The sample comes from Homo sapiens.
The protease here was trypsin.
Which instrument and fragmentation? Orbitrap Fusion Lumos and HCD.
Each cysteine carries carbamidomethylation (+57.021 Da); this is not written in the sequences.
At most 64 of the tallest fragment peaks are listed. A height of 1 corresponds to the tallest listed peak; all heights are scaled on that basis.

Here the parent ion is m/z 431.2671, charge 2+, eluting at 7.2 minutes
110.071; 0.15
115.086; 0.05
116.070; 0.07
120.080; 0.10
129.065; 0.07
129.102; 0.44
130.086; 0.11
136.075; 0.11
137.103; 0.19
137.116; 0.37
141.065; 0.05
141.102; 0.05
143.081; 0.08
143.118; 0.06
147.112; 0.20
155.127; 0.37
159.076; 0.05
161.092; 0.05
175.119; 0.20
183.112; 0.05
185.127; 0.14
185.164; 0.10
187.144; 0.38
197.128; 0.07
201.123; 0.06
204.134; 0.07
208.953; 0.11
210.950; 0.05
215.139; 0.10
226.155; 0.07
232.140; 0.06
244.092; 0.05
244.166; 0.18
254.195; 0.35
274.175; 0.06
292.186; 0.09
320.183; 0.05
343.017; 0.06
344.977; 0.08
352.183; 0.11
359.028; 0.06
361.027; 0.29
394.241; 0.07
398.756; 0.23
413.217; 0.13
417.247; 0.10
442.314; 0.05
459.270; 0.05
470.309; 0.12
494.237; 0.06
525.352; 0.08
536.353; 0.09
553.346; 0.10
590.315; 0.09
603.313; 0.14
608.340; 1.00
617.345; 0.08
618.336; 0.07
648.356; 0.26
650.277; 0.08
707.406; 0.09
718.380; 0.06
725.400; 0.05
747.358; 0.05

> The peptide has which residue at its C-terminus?
K, lysine.

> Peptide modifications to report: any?
Reportable modification: yes; a heavy SILAC label on R1 and a heavy SILAC label on K7.

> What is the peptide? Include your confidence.
1. R[Label:13C(6)15N(4)]VQVDVK[Label:13C(6)15N(2)] - probable, 90%

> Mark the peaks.
608.340 (b5) | 155.127 (y1) | 137.116 (y1-H2O) | 254.195 (y2) | 707.406 (b6) | 394.241 (b3)

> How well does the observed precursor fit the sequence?
The theoretical m/z is 431.2672, which gives an error of -0.3 ppm.

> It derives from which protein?
Transcription intermediary factor 1-beta (TRIM28, Q13263), residues 290 to 296.

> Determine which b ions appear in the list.
b3, b5 and b6.